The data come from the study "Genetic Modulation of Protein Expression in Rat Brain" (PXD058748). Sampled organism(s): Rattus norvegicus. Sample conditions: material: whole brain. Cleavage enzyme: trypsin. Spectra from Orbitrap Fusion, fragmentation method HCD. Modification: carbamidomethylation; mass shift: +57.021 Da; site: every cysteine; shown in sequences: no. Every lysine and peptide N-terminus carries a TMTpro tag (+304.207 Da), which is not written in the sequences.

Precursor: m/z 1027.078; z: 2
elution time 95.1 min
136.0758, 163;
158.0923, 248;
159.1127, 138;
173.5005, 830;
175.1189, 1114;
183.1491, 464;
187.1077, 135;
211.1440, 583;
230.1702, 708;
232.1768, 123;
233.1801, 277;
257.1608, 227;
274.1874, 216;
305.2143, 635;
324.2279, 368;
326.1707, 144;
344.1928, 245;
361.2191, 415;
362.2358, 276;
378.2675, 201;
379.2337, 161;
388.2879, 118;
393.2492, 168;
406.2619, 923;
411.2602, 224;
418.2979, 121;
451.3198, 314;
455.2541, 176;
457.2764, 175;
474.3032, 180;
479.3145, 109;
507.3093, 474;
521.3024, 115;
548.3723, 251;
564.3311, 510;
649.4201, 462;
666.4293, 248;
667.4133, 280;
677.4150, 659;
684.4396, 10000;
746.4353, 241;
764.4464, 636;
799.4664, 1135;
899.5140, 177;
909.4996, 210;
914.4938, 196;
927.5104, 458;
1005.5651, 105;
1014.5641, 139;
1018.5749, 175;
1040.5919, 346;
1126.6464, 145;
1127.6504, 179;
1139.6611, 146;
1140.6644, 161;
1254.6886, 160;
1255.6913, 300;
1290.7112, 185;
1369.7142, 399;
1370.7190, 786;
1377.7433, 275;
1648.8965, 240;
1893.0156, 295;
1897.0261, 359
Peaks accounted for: y1 +R = 175.1189; y2 +V = 274.1874; y3 +S = 361.2191; y4 +L = 474.3032; y6 +PL = 684.4396; y7 +D = 799.4664; y8 +D = 914.4938; y10 +LV = 1126.6464; b1 +T = 406.2619; b2 +T = 507.3093; b3 +G = 564.3311; b4 +L = 677.4150; b5 +S = 764.4464; b6 +Y = 927.5104; b7 +L = 1040.5919; b8 +V = 1139.6611; b9 +D = 1254.6886; b10 +D = 1369.7142; y1-17 = 158.0923; y2-17 = 257.1608; y3-17 = 344.1928; y4-17 = 457.2764; y6-18 = 666.4293; y6-17 = 667.4133; b5-18 = 746.4353; b6-18 = 909.4996; a1 = 378.2675; a2 = 479.3145; a4 = 649.4201; a6 = 899.5140; internal SV-28 = 159.1127; internal PL-28 = 183.1491; internal SV = 187.1077; internal PL = 211.1440; internal PLL = 324.2279; internal DPL = 326.1707; internal PLLS = 411.2602; immonium Y = 136.0758; whole tag = 305.2143; y10 M+1 = 1127.6504; b8 M+1 = 1140.6644
Putative peptide: TTGLSYLVDDPLLSVR
P(correct): 0.99
Chemical formula: C86[13C]7H154N20[15N]2O29; Theoretical neutral mass: 2052.1428 Da; Matched intensity: 79%; Cleavages seen: 14 of 15; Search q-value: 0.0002; Stretches of unproven order: P11-L12